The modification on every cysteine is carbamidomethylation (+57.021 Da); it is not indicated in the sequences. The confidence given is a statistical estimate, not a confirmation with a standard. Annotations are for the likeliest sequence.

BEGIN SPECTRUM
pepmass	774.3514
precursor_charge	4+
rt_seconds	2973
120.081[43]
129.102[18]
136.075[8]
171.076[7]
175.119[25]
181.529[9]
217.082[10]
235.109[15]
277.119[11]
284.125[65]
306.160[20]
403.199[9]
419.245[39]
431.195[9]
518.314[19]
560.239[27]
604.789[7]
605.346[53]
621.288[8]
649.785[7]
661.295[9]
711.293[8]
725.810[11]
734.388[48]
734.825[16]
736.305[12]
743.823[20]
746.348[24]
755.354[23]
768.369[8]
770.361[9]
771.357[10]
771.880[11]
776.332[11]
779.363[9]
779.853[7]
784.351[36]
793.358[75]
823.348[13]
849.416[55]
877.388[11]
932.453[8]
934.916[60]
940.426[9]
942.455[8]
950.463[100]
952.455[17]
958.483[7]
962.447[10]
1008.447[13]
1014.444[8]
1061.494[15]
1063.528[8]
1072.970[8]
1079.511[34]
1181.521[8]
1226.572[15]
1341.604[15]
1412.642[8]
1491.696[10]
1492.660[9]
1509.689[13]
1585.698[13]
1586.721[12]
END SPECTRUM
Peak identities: 175.12 = y1 +R, 306.16 = y2 +M, 419.25 = y3 +L, 518.31 = y4 +V, 605.35 = y5 +S, 734.39 = y6 +E, 849.42 = y7 +D, 950.46 = y8 +T, 1079.51 = y9 +E, 1226.57 = y10 +F, 1341.60 = y11 +D, 1412.64 = y12 +A, 1509.69 = y13 +P, 755.35 = y13(2+), 621.29 = b7, 736.31 = b8 +D, 823.35 = b9 +S, 649.79 = b13(2+), 743.82 = b15(2+) +ST, 1585.70 = b16 +V, 793.36 = b16(2+), 934.92 = b19(2+) +PAD, 1008.45 = b20(2+) +F, 1072.97 = b21(2+) +E, 932.45 = y8-H2O, 1061.49 = y9-H2O, 604.79 = y10-H2O(2+), 1491.70 = y13-H2O, 1492.66 = y13-NH3, 746.35 = y13-H2O(2+), 734.83 = b15-H2O(2+), 784.35 = b16-H2O(2+), 217.08 = int ES, 277.12 = int FE, 284.13 = int PAD, 431.20 = int PADF, 560.24 = int PADFE, 120.08 = imm F
First choice: KSSSGSSDSKESMSTVPADFETDESVLMR (very strong)
Modifications: none; Calculated mass: 3093.3754 Da; Precursor mass error: +0.3 ppm; Cleavages seen: 18 of 28; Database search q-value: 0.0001; Taxon: Homo sapiens

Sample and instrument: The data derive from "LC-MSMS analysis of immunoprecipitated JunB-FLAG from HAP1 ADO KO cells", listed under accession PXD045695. Sample species: Homo sapiens. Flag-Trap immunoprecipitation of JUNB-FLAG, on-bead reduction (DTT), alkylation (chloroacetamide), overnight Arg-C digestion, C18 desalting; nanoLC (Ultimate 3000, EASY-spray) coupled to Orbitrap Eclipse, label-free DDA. Experimental condition: strain: HAP1; material: cells; genotype: ADO knockout, transfected with JUNB-FLAG plasmid; health: chronic myelogenous leukemia derived cell line; treatment: non-targeting control siRNA; dose: 25 nM siRNA; medium: IMDM; extract: JUNB-FLAG immunoprecipitation (Flag-Trap), Arg-C digest. The fragmentation method was HCD, and the measurements were made on Orbitrap Eclipse.